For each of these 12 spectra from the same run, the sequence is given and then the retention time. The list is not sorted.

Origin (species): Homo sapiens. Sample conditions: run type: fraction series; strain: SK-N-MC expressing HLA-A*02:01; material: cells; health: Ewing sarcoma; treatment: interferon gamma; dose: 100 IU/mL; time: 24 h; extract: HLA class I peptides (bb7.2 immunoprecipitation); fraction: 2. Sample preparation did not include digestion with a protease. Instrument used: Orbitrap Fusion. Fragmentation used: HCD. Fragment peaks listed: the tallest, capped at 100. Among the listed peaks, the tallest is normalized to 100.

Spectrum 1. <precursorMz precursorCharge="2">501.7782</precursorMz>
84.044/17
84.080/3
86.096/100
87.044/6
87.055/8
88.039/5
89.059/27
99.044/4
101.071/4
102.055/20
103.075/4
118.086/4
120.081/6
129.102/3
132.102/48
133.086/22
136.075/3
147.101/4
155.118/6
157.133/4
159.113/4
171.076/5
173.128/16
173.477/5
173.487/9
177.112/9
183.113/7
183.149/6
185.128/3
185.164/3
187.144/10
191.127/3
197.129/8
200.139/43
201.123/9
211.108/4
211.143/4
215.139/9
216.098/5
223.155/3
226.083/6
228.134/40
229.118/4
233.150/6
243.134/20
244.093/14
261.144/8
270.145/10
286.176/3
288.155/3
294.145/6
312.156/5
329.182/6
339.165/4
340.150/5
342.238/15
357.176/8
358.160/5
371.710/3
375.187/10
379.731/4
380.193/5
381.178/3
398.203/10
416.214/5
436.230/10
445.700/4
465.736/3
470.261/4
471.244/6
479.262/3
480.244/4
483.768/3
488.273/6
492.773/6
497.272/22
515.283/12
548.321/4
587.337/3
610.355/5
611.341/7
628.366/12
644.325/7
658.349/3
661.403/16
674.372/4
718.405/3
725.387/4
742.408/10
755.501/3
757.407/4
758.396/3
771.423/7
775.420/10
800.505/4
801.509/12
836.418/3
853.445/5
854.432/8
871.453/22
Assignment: NLTSVLNEL
How sure: 99%
Competing matches: -
Peak assignments:
- 86.096: immonium L/I
- 132.102: y1
- 200.139: a2
- 228.134: b2
- 497.272: b5-H2O
- 871.453: b8
- 243.134: y2-H2O
- 102.055: immonium E
- 84.044: immonium E-H2O
- 244.093: int NE
- 515.283: b5
- 628.366: b6
- 375.187: y3
- 742.408: b7
- 775.420: y7
- 270.145: int TSV-H2O
- 187.144: int LT-CO
- 398.203: b4-H2O
- 215.139: int LT
- 197.129: int LT-H2O
- 87.055: a1
- 854.432: b8-NH3
- 261.144: y2
- 357.176: y3-H2O
- 611.341: b6-NH3
- 329.182: b3
- 471.244: y4-NH3
- 492.773: p-H2O++
- 226.083: int NE-H2O
- 488.273: y4
- 416.214: b4
- 216.098: int NE-CO
- 358.160: y3-NH3
- 312.156: b3-NH3
- 610.355: b6-H2O
- 853.445: b8-H2O
- 725.387: b7-NH3
- 674.372: y6
- 470.261: y4-H2O
- 757.407: y7-H2O
- 211.108: b2-NH3
- 288.155: int TSV
- 758.396: y7-NH3
- 587.337: y5
RT (min): 96.1

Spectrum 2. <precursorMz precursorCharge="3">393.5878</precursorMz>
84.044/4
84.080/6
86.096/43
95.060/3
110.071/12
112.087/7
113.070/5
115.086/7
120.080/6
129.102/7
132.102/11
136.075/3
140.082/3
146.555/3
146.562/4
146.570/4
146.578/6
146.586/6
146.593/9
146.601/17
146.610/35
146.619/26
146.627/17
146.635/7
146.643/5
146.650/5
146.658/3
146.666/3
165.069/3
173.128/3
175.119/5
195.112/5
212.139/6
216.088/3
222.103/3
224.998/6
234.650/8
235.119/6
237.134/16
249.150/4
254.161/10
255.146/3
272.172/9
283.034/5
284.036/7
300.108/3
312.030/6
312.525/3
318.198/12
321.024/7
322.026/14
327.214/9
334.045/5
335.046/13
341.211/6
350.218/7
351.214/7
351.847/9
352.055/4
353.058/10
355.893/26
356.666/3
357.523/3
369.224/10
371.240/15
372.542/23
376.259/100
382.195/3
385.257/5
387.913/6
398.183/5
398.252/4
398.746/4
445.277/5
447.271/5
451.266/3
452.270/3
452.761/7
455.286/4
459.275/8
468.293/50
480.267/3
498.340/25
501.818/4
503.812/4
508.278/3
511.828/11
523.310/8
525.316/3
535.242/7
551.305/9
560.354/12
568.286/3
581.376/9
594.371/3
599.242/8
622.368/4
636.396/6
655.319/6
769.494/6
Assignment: RPRSALPRLL
How sure: 99%
Competing matches: -
Peak assignments:
- 86.096: immonium L/I
- 498.340: y4
- 237.134: b2-NH3
- 511.828: y9++
- 132.102: y1
- 254.161: b2
- 551.305: b5-NH3
- 459.275: b8-NH3++
- 112.087: immonium R-NH3
- 387.913: p-NH3+++
- 341.211: b6++
- 769.494: y7
- 249.150: b4++
- 480.267: b4-NH3
RT (min): 51.5

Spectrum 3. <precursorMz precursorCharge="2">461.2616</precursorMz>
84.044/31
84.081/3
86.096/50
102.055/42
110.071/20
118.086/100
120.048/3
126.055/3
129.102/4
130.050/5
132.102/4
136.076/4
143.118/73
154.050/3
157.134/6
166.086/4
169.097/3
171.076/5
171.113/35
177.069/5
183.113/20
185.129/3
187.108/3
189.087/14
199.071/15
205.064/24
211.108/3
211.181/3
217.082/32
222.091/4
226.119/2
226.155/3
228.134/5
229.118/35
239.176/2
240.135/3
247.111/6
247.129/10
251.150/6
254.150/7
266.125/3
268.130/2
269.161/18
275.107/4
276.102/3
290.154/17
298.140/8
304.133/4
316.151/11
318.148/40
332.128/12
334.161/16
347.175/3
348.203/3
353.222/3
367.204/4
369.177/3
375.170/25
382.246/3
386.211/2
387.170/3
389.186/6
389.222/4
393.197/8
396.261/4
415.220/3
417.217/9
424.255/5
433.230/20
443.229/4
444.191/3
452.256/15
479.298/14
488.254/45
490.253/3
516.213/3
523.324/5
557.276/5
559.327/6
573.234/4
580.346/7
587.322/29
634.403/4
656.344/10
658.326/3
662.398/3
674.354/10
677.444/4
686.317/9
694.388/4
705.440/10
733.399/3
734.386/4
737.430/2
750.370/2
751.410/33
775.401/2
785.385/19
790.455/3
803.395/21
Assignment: GLGNTPLHL
How sure: 99%
Competing matches: -
Peak assignments:
- 143.118: a2
- 86.096: immonium L/I
- 171.113: b2
- 751.410: y7
- 110.071: immonium H
- 269.161: y2
- 452.256: p-H2O++
- 479.298: y4
- 580.346: y5
- 251.150: y2-H2O
- 228.134: b3
- 132.102: y1
- 734.386: y7-NH3
- 443.229: b5
- 694.388: y6
- 367.204: y7-H2O++
- 348.203: int PLH
- 733.399: y7-H2O
- 382.246: y3
Probable co-eluting peptide: AVM(ox)GIVSEV, charge 2, m/z 460.74; its peaks: y1 118.086, y2 247.129, b3 318.148, y3 334.161, b4 375.170, y4 433.230, b5 488.254, b6 587.322, b7 674.354, y7 750.370, b8 803.395
RT (min): 62.5

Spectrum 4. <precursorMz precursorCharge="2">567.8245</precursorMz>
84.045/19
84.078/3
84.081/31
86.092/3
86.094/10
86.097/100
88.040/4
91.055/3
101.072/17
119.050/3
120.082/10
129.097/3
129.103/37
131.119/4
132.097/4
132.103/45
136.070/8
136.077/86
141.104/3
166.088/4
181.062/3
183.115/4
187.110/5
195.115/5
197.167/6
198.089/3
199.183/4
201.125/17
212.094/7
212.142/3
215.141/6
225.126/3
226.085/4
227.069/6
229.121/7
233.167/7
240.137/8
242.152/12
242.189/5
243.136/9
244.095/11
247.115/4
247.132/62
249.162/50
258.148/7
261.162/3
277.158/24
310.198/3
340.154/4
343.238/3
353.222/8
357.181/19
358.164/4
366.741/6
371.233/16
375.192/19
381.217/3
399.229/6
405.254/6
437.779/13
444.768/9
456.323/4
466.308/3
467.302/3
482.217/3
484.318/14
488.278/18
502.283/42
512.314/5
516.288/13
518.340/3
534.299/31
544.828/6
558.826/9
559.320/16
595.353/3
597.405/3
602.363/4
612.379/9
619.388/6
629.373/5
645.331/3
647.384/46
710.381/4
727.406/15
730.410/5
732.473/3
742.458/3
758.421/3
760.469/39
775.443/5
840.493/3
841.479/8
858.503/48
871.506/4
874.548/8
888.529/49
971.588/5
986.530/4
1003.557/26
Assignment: YLKEILQDL
How sure: 99%
Competing matches: -
Peak assignments:
- 86.097: immonium L/I
- 136.077: immonium Y
- 247.132: y2
- 249.162: a2
- 888.529: b7
- 858.503: y7
- 647.384: b5
- 132.103: y1
- 502.283: b8++
- 760.469: b6
- 84.081: immonium K-NH3
- 534.299: b4
- 1003.557: b8
- 277.158: b2
- 357.181: y3-H2O
- 375.192: y3
- 84.045: immonium E-H2O
- 488.278: y4
- 101.072: immonium Q
- 371.233: int LKE
- 559.320: p-NH3++
- 484.318: int LKEI
- 516.288: b4-H2O
- 242.152: int LQ
- 244.095: int QD
- 444.768: b7++
- 243.136: int EI
- 558.826: p-H2O++
- 240.137: int KE-H2O
- 353.222: int LKE-H2O
- 841.479: y7-NH3
- 229.121: y2-H2O
- 258.148: int KE
- 405.254: b3
- 619.388: a5
- 215.141: int EI-CO
- 242.189: int LK
- 629.373: b5-H2O
- 971.588: y8
- 730.410: y6
- 358.164: y3-NH3
- 871.506: b7-NH3
- 986.530: b8-NH3
- 88.040: immonium D
- 732.473: a6
- 840.493: y7-H2O
- 742.458: b6-H2O
- 225.126: int EI-H2O
RT (min): 85.2

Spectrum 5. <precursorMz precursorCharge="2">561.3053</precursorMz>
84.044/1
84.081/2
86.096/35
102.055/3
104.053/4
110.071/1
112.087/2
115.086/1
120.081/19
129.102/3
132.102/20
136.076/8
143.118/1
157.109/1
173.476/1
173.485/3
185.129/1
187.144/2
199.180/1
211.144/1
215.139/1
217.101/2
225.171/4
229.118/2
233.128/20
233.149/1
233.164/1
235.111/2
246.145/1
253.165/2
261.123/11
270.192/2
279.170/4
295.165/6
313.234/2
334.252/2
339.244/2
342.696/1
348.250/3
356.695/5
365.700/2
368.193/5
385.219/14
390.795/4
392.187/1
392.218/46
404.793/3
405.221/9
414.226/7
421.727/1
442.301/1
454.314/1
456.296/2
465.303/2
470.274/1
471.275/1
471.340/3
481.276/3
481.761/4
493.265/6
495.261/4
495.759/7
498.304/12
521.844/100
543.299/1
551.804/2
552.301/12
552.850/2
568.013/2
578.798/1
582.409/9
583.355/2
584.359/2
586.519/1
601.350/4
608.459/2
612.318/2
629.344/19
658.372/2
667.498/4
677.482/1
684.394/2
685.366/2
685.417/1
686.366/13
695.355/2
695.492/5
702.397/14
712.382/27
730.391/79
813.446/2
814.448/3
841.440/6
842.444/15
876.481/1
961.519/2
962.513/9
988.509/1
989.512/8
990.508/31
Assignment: RLDLMTPYL
How sure: 99%
Competing matches: -
Peak assignments:
- 730.391: b6
- 392.218: y3
- 86.096: immonium L/I
- 990.508: b8
- 712.382: b6-H2O
- 132.102: y1
- 233.128: int PY-CO
- 629.344: b5
- 702.397: a6
- 385.219: b3
- 498.304: b4
- 552.301: p-H2O++
- 261.123: int PY
- 405.221: b7-H2O++
- 962.513: a8
- 136.076: immonium Y
- 495.759: b8++
- 414.226: b7++
- 493.265: y4
- 295.165: y2
- 368.193: b3-NH3
- 356.695: b6-H2O++
- 601.350: a5
- 104.053: immonium M
- 481.276: b4-NH3
- 365.700: b6++
- 270.192: b2
- 112.087: immonium R-NH3
- 253.165: b2-NH3
- 612.318: b5-NH3
- 229.118: int LD
Probable co-eluting peptide: RLAELEEFI, charge 2, m/z 560.31; its peaks: y2 279.170, b4 470.274, b5 583.355, b7 841.440, b8 988.509
RT (min): 87.5

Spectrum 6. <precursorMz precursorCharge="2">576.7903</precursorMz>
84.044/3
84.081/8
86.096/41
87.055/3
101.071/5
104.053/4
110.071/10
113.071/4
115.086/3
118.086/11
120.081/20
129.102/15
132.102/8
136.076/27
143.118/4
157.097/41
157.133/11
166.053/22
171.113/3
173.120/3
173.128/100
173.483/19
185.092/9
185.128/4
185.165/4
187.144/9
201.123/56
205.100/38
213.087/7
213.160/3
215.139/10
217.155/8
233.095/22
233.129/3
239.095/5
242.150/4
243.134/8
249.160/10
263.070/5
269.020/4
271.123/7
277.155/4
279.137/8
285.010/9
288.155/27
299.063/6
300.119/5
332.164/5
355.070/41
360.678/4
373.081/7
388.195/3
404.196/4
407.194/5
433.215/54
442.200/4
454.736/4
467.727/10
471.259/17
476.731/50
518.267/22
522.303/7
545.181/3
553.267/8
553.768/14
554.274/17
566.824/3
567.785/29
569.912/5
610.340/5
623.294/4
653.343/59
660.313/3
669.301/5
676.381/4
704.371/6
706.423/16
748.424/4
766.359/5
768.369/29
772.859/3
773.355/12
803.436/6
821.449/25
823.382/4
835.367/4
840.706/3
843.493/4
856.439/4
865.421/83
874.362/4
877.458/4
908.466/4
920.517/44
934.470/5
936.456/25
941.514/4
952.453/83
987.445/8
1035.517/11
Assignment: SLSPDMRTFV
How sure: 99%
Competing matches: -
Peak assignments:
- 173.128: a2
- 865.421: y7
- 952.453: y8
- 653.343: y5
- 201.123: b2
- 433.215: y7++
- 476.731: y8++
- 157.097: int SP-CO
- 86.096: immonium L/I
- 768.369: y6
- 567.785: p-H2O++
- 288.155: b3
- 120.081: immonium F
- 118.086: y1
- 467.727: y8-H2O++
- 185.092: int SP
- 213.087: int PD
- 522.303: y4
- 300.119: int SPD
- 104.053: immonium M
RT (min): 69.2

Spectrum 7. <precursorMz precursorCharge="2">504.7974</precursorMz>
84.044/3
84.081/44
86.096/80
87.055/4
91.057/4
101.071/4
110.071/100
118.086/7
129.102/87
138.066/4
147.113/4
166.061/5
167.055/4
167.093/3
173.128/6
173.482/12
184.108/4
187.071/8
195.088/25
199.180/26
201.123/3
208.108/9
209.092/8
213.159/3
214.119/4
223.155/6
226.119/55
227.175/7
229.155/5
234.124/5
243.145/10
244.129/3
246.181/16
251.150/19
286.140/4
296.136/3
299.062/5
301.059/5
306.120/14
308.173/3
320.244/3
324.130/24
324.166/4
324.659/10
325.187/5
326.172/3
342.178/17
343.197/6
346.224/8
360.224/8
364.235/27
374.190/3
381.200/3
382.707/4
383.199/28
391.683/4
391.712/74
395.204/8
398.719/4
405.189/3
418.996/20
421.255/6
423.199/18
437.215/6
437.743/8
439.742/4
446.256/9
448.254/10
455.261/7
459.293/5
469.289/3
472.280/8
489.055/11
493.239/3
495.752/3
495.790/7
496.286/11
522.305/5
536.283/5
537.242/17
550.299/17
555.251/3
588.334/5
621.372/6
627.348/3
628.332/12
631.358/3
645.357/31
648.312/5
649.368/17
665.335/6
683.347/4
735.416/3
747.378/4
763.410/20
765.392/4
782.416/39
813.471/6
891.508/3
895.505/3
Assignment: ILHGEVNKV
How sure: 99%
Competing matches: -
Peak assignments:
- 110.071: immonium H
- 86.096: immonium L/I
- 391.712: y7++
- 84.081: immonium K-NH3
- 782.416: y7
- 645.357: y6
- 383.199: y7-NH3++
- 364.235: b3
- 199.180: a2
- 195.088: int HG
- 324.130: int HGE
- 763.410: b7
- 251.150: int LH
- 423.199: int HGEV
- 550.299: b5
- 649.368: b6
- 246.181: y2
- 306.120: int HGE-H2O
- 628.332: y6-NH3
- 496.286: p-NH3++
- 243.145: int NK
- 448.254: y8++
- 446.256: b8++
- 437.743: b8-NH3++
- 360.224: y3
- 346.224: b3-H2O
- 187.071: int GE
- 227.175: b2
- 118.086: y1
- 495.790: p-H2O++
- 343.197: y3-NH3
- 421.255: b4
- 621.372: a6
- 223.155: int LH-CO
- 437.215: int LHGE
- 229.155: y2-NH3
- 522.305: a5
- 325.187: b6++
- 459.293: y4
- 588.334: y5
- 214.119: int VN
- 286.140: int GEV
- 87.055: immonium N
- 439.742: y8-NH3++
- 382.707: y7-H2O++
- 765.392: y7-NH3
- 627.348: y6-H2O
- 735.416: a7
- 167.093: int HG-CO
- 84.044: immonium E-H2O
- 891.508: b8
- 308.173: int LHG
- 631.358: b6-H2O
- 895.505: y8
RT (min): 28.7

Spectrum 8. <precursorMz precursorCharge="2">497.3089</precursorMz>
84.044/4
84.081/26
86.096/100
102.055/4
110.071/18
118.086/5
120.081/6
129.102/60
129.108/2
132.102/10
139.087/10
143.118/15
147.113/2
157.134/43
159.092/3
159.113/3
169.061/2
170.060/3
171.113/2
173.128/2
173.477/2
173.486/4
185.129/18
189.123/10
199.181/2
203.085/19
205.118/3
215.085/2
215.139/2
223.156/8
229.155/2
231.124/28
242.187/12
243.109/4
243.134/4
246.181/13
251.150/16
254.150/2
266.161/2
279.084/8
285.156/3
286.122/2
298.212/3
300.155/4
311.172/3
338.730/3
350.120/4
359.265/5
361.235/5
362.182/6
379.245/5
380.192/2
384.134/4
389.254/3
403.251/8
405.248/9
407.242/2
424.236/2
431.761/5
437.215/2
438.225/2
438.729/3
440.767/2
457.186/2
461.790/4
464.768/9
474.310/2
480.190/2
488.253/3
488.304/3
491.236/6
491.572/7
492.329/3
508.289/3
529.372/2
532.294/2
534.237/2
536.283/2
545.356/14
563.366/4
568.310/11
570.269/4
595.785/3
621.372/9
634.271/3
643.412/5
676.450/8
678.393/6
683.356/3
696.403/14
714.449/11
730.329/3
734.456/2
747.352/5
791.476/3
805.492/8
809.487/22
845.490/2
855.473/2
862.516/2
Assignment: ALLKHLEGI
How sure: 99%
Competing matches: -
Peak assignments:
- 86.096: immonium L/I
- 157.134: a2
- 84.081: immonium K-NH3
- 809.487: y7
- 185.129: b2
- 110.071: immonium H
- 251.150: int HL
- 696.403: y6
- 545.356: b5-H2O
- 242.187: int LK
- 568.310: y5
- 189.123: y2
- 132.102: y1
- 405.248: y7++
- 403.251: b7++
- 223.156: int HL-CO
- 676.450: b6
- 805.492: b7
- 362.182: int HLE-H2O
- 678.393: y6-H2O
- 379.245: int LKH
- 431.761: b8++
- 563.366: b5
- 300.155: y3-H2O
- 461.790: y8++
- 84.044: immonium E-H2O
- 243.134: int LE
- 102.055: immonium E
- 298.212: b3
- 488.304: p-H2O++
- 492.329: int LLKH
- 791.476: y7-H2O
- 338.730: b6++
- 508.289: int KHLE
- 380.192: int HLE
- 171.113: y2-H2O
- 266.161: int KH
- 862.516: b8
- 215.139: int LE-CO
- 845.490: b8-NH3
- 437.215: int HLEG
Probable co-eluting peptide: M(ox)MANGILKV, charge 2, m/z 496.77; its peaks: y1 118.086, y2 246.181, b2 279.084, b3 350.120, y3 359.265, y5 529.372, b6 634.271, y6 643.412, y7 714.449, b7 747.352
RT (min): 55.8

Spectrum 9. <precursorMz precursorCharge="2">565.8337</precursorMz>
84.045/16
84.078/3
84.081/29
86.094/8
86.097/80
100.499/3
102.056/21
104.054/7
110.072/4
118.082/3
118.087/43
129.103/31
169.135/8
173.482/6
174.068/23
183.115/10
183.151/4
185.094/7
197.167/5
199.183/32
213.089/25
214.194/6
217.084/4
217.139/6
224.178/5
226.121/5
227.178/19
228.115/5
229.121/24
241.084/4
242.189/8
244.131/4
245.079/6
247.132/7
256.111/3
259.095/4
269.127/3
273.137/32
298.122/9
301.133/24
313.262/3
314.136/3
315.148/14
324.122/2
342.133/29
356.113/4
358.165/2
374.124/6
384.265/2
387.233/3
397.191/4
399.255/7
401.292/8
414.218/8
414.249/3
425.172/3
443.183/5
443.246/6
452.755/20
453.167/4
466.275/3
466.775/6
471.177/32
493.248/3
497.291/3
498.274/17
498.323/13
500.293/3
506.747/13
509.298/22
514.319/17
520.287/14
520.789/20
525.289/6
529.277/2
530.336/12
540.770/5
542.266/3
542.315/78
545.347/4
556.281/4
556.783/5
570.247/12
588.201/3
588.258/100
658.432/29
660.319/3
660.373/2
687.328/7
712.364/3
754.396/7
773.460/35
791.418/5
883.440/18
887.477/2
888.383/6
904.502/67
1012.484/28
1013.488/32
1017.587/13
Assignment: ILMDKERLL
How sure: 99%
Competing matches: -
Peak assignments:
- 86.097: immonium L/I
- 904.502: y7
- 773.460: y6
- 199.183: a2
- 84.081: immonium K-NH3
- 658.432: y5
- 509.298: y8++
- 102.056: immonium E
- 452.755: y7++
- 227.178: b2
- 84.045: immonium E-H2O
- 1017.587: y8
- 530.336: y4
- 401.292: y3
- 104.054: immonium M
- 414.249: int KER
- 500.293: b8++
- 387.233: y6++
- 384.265: y3-NH3
- 887.477: y7-NH3
- 529.277: int DKER
RT (min): 57.3

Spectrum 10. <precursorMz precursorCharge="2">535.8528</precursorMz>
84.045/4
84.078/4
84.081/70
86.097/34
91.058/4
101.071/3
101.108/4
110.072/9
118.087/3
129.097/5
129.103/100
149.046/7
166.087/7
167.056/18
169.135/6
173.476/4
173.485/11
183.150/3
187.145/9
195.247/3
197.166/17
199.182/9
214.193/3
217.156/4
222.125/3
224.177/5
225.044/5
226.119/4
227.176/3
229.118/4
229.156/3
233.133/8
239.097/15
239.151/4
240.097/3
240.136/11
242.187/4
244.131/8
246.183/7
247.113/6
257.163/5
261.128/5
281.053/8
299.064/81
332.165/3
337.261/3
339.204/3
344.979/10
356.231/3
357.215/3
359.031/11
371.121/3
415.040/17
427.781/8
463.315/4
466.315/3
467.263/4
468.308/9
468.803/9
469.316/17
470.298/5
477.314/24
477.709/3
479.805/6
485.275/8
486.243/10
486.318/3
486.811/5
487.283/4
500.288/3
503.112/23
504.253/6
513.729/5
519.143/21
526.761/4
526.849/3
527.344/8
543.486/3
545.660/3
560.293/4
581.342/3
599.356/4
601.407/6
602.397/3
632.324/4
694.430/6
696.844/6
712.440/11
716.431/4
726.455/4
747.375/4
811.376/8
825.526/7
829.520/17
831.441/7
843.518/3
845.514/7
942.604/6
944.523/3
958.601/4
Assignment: KILDKQKVV
How sure: 95%
Competing matches: -
Peak assignments:
- 84.081: immonium K-NH3
- 86.097: immonium L/I
- 477.314: b8++
- 829.520: y7
- 468.308: b8-H2O++
- 468.803: b8-NH3++
- 427.781: b7++
- 527.344: p-NH3++
- 942.604: y8
- 601.407: y5
- 224.177: b2-H2O
- 470.298: b4
- 217.156: y2
- 716.431: y6
- 84.045: immonium Q-NH3
- 242.187: b2
- 101.108: a1
- 726.455: b6
- 526.849: p-H2O++
- 214.193: a2
- 101.071: immonium Q
- 118.087: y1
- 337.261: b3-H2O
RT (min): 28.6

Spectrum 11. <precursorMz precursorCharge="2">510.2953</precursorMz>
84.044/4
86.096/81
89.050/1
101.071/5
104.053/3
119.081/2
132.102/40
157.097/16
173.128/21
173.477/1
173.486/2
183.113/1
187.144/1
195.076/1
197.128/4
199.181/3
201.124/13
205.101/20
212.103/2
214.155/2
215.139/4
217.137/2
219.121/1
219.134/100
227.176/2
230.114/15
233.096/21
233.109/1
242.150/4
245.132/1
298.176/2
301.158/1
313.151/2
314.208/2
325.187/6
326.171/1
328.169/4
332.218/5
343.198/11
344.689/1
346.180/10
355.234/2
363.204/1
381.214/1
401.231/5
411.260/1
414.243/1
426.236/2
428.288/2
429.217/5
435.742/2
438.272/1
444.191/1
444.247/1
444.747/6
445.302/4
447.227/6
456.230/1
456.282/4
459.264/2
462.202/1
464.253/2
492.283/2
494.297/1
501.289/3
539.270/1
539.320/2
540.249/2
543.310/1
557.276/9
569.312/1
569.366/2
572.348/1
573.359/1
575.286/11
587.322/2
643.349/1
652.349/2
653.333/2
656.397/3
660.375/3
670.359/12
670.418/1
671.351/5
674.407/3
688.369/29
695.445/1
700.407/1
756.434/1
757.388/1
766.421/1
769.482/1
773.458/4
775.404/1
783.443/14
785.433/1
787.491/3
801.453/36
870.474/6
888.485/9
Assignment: TMITQLISL
How sure: 99%
Competing matches: -
Peak assignments:
- 219.134: y2
- 86.096: immonium L/I
- 132.102: y1
- 801.453: b7
- 688.369: b6
- 233.096: b2
- 205.101: a2
- 230.114: int TQ
- 783.443: b7-H2O
- 201.124: y2-H2O
- 670.359: b6-H2O
- 343.198: int ITQ
- 575.286: b5
- 346.180: b3
- 888.485: b8
- 557.276: b5-H2O
- 870.474: b8-H2O
- 447.227: b4
- 325.187: int ITQ-H2O
- 332.218: y3
- 101.071: immonium Q
- 429.217: b4-H2O
- 84.044: immonium Q-NH3
- 445.302: y4
- 215.139: int IT
- 456.282: int ITQL
- 242.150: int QL
- 197.128: int IT-H2O
- 773.458: a7
- 328.169: b3-H2O
- 674.407: y6
- 660.375: a6
- 656.397: y6-H2O
- 199.181: int LI-CO
- 787.491: y7
- 501.289: p-H2O++
- 104.053: immonium M
- 212.103: int TQ-H2O
- 227.176: int LI
- 314.208: y3-H2O
- 214.155: int QL-CO
- 217.137: int MI-CO
- 355.234: int QLI
- 769.482: y7-H2O
- 187.144: int IT-CO
- 245.132: int MI
- 573.359: y5
RT (min): 108.9

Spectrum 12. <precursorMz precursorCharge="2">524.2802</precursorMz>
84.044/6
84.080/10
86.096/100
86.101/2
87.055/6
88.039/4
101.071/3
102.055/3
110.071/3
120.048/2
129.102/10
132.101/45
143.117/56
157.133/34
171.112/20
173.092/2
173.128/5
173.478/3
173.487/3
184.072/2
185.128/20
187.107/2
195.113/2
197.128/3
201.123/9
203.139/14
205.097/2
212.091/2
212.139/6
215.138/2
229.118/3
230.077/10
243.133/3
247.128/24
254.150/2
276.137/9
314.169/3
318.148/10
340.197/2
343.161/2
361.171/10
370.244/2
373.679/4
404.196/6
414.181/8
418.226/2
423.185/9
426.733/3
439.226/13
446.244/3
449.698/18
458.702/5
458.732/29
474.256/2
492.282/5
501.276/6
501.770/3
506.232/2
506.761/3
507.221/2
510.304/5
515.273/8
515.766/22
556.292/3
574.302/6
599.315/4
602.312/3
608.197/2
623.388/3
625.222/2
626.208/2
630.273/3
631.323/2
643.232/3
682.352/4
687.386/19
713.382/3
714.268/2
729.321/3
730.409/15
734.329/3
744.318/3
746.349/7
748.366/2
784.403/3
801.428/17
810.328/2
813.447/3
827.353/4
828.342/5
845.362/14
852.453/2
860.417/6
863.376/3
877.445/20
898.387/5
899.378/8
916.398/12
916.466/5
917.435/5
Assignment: GLM(ox)KQLNDL
How sure: 99%
Competing matches: -
Peak assignments:
- 86.096: immonium L/I
- 143.117: a2
- 132.101: y1
- 458.732: b8++
- 247.128: y2
- 515.766: p-NH3++
- 877.445: y7
- 171.112: b2
- 687.386: b6
- 801.428: b7
- 730.409: y6
- 439.226: y7++
- 230.077: int ND
- 84.080: immonium K-NH3
- 361.171: y3
- 318.148: b3
- 276.137: int M(ox)K
- 515.273: p-H2O++
- 574.302: b5
- 860.417: y7-NH3
- 404.196: int M(ox)KQ
- 87.055: immonium N
- 84.044: immonium Q-NH3
- 492.282: p-CH4SO++
- 510.304: b5-CH4SO
- 88.039: immonium D
- 713.382: y6-NH3
- 101.071: immonium Q
- 446.244: b4
- 229.118: y2-H2O
- 623.388: b6-CH4SO
- 602.312: y5
- 784.403: b7-NH3
- 556.292: b5-H2O
- 813.447: y7-CH4SO
- 343.161: y3-H2O
- 474.256: y4
- 254.150: b3-CH4SO
- 370.244: int KQL
- 852.453: b8-CH4SO
RT (min): 46.7